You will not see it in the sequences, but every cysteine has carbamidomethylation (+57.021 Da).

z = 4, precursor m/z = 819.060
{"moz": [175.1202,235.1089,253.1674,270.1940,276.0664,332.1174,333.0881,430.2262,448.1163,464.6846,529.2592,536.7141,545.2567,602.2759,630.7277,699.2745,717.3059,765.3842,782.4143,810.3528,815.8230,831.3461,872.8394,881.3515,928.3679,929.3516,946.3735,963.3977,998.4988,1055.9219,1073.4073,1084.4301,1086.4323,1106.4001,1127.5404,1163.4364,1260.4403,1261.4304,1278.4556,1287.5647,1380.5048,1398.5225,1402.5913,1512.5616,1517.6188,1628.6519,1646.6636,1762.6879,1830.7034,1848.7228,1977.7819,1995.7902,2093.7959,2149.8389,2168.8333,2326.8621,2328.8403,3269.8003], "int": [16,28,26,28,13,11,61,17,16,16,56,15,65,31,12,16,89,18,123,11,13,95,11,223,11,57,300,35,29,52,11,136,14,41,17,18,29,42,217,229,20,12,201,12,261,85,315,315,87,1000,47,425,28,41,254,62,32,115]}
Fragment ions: 175.1202: y1; 235.1089: FS internal; 253.1674: b2-NH3; 270.1940: b2; 276.0664: CN[Deamidated] internal; 333.0881: CN[Deamidated]G internal; 430.2262: b3; 448.1163: CN[Deamidated]GD internal; 464.6846: b8-H2O^2+; 529.2592: y4; 545.2567: b4; 602.2759: b5; 630.7277: b11-H2O^2+; 717.3059: b6; 765.3842: y6-NH3; 782.4143: y6; 831.3461: b7; 872.8394: y14-NH3^2+; 881.3515: y14^2+; 928.3679: b8-H2O; 929.3516: b8-NH3; 946.3735: b8; 998.4988: y8; 1055.9219: y17^2+; 1084.4301: y18^2+; 1106.4001: b9; 1127.5404: y9; 1163.4364: b10; 1260.4403: b11-H2O; 1261.4304: b11-NH3; 1278.4556: b11; 1287.5647: y10; 1402.5913: y11; 1512.5616: b13; 1517.6188: y12; 1628.6519: y13-H2O; 1646.6636: y13; 1830.7034: y15-H2O; 1848.7228: y15; 1977.7819: y16-H2O; 1995.7902: y16; 2093.7959: y17-NH3; 2149.8389: y18-H2O
Leading candidate: LRCN[Deamidated]GDNDCGDFSDEDDCESEPRPPCR [almost certain, 98%]
Intensity explained: 83%; Order not fixed by the main ion series: L1-R2, S20-E21, P22-R23, P24-C26

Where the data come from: Organism(s): Homo sapiens. Experimental condition: material: laser-microdissected glomeruli (FFPE kidney biopsy); clinical group: C3 glomerulonephritis. The peptides result from digestion with trypsin.